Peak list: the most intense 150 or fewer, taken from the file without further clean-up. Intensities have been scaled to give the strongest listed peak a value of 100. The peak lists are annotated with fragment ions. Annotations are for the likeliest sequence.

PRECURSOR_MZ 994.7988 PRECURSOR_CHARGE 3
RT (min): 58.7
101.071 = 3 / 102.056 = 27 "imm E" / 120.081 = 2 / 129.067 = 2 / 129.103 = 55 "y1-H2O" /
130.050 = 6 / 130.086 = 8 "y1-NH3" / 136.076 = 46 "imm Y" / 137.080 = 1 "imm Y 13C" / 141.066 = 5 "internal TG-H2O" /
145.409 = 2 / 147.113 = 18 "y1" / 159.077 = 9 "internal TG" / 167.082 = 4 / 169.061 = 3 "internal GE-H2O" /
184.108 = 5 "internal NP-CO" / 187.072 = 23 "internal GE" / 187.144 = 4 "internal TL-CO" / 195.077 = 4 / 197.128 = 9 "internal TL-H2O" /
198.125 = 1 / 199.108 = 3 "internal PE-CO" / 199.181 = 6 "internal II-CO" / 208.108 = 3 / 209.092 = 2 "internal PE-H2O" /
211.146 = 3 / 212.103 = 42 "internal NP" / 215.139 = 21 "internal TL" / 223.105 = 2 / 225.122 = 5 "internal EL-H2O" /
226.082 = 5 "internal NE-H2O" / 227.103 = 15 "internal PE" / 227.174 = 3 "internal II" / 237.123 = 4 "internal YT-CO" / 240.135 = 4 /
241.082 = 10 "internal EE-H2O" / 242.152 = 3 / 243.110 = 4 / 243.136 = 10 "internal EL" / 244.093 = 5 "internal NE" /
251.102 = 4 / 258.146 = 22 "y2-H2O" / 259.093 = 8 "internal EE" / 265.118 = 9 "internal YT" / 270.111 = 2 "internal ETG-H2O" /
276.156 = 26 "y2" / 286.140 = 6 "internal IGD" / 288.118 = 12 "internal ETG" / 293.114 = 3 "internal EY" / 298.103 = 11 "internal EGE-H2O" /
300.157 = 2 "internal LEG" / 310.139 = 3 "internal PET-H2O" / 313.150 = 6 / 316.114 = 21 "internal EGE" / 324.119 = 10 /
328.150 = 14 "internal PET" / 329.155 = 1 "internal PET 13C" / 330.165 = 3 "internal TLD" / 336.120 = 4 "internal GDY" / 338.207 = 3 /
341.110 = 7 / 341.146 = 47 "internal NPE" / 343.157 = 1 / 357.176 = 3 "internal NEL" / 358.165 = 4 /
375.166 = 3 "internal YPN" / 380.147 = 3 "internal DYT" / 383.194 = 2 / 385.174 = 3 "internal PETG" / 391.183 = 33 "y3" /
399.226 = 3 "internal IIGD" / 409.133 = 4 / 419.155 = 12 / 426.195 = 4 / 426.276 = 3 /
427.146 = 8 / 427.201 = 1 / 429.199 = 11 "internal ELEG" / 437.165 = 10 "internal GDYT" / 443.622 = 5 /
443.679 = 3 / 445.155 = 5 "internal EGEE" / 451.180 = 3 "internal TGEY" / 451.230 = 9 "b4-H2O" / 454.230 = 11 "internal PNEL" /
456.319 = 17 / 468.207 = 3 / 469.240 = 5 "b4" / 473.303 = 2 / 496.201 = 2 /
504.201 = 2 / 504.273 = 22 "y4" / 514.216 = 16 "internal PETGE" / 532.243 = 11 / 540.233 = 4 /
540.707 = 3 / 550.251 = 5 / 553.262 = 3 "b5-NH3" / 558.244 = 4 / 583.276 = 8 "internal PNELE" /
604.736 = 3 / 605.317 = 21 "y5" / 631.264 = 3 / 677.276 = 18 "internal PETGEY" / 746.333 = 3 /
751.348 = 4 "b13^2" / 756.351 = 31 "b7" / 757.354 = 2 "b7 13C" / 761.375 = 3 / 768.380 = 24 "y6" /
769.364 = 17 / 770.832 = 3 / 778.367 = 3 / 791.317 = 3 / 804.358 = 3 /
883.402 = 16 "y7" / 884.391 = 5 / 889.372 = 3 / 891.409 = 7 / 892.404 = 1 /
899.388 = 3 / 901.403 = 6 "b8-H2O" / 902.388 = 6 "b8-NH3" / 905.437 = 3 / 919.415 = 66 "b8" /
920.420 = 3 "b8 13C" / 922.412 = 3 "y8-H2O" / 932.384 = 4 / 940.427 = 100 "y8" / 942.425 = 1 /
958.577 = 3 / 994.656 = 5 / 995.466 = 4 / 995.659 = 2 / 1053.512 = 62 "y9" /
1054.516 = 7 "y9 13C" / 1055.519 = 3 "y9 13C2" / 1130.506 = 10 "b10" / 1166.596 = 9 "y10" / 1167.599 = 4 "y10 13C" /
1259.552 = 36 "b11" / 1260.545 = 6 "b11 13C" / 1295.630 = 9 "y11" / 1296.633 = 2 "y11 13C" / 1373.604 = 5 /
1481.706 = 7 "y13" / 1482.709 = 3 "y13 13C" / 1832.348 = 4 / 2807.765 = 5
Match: KNPETGEYPNELEGEEIIGDYTLDEK
P(correct): 99%
Modifications: none; Elemental formula: C129H196N30O51; Theoretical neutral mass: 2981.3666 Da; Error: +2.7 ppm; Bond coverage: 17 of 25; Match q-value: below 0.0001; Neutral mass: 2981.375 Da; Stretches of unproven order: K1-E4, T5-E7, P9-N10, L12-E13, G14-E15

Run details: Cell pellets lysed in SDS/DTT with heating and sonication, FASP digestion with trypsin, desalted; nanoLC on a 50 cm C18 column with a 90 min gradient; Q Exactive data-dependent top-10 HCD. The sample: material: cell pellet. Proteolysis was carried out with trypsin. Instrument: Q Exactive.